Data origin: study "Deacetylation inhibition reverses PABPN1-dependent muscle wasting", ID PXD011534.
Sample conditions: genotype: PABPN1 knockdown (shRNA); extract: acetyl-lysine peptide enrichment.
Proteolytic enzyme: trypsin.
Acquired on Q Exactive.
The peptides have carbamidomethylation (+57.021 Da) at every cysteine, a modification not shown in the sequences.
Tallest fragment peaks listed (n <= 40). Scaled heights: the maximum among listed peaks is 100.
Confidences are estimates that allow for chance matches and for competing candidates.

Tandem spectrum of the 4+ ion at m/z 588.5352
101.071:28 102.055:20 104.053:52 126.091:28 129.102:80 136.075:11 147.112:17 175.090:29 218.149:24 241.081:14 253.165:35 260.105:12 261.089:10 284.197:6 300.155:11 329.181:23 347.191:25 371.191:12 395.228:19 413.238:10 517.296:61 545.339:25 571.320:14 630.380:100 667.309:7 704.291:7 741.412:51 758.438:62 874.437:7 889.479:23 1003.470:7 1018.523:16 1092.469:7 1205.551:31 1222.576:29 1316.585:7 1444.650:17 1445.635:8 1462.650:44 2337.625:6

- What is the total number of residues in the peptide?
  It has 19 residues.

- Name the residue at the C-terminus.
  Lysine (K)

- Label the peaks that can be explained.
  630.380 y5 | 129.102 y1-18 | 758.438 y6 | 517.296 y4 | 104.053 immonium M | 741.412 y6-17 | 1462.650 b12 | 1205.551 b10 | 175.090 a2 | 126.091 immonium K(ac)-17 | 101.071 immonium Q | 347.191 y3 | 218.149 y2 | 889.479 y7 | 329.181 y3-18 | 102.055 immonium E | 395.228 int(LK[Acetyl]E-18) | 147.112 y1 | 1444.650 b12-18 | 1018.523 y8 | 371.191 int(ELQ) | 260.105 int(MQ) | 300.155 int(K[Acetyl]E) | 261.089 int(ME) | 413.238 int(LK[Acetyl]E) | 1445.635 b12-17 | 704.291 b6 | 1092.469 b9 | 1316.585 b11-17 | 667.309 b11^2+ | 284.197 int(LK[Acetyl])

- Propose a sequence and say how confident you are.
  AMKDEEKMELQEMQLK[Acetyl]EAK (99%)

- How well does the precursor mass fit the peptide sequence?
  Using the theoretical m/z of 588.5377, one obtains an error of -4.3 ppm.

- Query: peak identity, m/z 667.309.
  At m/z 667.309 the ion is b11^2+, which denotes the first 11 residues (AMKDEEKMELQ), charge 2+.